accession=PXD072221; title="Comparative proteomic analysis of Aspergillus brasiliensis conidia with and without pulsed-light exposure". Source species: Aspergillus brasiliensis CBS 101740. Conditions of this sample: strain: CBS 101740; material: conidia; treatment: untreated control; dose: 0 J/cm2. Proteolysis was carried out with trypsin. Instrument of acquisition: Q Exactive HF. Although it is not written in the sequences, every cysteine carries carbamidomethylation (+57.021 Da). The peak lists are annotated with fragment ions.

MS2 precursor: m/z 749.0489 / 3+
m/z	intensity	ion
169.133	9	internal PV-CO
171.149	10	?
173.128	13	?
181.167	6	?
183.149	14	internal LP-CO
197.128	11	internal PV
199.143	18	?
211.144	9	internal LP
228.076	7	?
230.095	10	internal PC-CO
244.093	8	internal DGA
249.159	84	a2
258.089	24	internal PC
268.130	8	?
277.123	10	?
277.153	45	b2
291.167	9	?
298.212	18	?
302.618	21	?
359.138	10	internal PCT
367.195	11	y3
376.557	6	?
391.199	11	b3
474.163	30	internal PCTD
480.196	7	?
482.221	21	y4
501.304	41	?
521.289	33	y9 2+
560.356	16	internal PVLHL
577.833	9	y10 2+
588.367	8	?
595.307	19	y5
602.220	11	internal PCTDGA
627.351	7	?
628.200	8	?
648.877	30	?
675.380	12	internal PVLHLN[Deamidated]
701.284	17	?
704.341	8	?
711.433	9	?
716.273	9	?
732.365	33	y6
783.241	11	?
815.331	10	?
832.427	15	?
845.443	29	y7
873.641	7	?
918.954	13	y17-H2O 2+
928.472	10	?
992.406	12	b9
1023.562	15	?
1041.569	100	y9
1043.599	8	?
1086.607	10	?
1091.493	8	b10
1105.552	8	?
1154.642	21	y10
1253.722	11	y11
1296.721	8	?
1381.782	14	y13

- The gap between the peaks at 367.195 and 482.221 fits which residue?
  A gap of 115.026 fits asparagine (N) with deamidation, residue mass 115.027.

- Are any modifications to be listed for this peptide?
  Yes: deamidation on N17.

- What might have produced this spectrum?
  YLNPCTDGAVLPVLHLN[Deamidated]GYK
Confidence: very high
Next best: none in contention

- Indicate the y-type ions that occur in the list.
  y3, y4, y5, y6, y7, y9, y10, y11 and y13.